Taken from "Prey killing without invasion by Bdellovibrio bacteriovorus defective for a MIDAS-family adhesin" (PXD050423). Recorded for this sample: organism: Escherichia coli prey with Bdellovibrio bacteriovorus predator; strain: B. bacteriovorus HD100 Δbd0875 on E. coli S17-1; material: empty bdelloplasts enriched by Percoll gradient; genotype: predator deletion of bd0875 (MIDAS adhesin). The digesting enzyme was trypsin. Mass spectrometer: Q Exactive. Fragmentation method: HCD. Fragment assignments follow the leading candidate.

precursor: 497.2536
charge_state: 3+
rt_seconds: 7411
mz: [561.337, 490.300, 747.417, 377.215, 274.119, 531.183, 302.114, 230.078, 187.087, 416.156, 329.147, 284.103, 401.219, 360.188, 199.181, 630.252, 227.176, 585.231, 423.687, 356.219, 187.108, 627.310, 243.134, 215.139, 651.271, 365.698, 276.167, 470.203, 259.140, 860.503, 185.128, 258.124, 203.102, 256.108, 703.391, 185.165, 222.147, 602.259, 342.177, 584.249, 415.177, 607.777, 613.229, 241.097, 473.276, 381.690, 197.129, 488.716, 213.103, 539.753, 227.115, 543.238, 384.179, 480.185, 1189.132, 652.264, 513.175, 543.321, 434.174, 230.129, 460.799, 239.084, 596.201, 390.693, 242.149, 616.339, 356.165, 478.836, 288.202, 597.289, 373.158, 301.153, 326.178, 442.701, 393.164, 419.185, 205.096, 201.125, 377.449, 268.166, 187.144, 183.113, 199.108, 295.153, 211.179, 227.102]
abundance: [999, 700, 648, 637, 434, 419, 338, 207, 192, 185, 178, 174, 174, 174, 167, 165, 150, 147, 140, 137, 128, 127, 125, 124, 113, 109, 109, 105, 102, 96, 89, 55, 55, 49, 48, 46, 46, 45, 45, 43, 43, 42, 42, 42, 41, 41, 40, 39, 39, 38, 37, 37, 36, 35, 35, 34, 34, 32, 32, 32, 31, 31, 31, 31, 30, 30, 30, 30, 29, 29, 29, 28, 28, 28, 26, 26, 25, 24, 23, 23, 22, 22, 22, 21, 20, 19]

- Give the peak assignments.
  y2 +TR 276.167, y3 +T 377.215, y4 +I 490.300, y5 +A 561.337, y6 +W 747.417, y7 +I 860.503, b2 +DW 302.114, b3 +N 416.156, b4 +D 531.183, b5 +V 630.252, y2-NH3 259.140, y3-NH3 360.188, y4-NH3 473.276, y5-H2O 543.321, y6-NH3++ 365.698, b2-H2O 284.103, b4-H2O 513.175, b5-NH3 613.229, a2 274.119, a5 602.259, internal-AI 185.128, internal-IT-CO 187.144, internal-IT-H2O 197.129, internal-TT 203.102, internal-IT 215.139, internal-ND 230.078, internal-WA-CO 230.129, internal-WA 258.124, internal-NDV 329.147

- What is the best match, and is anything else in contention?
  {"DWNDVIWAITTR": "99%"}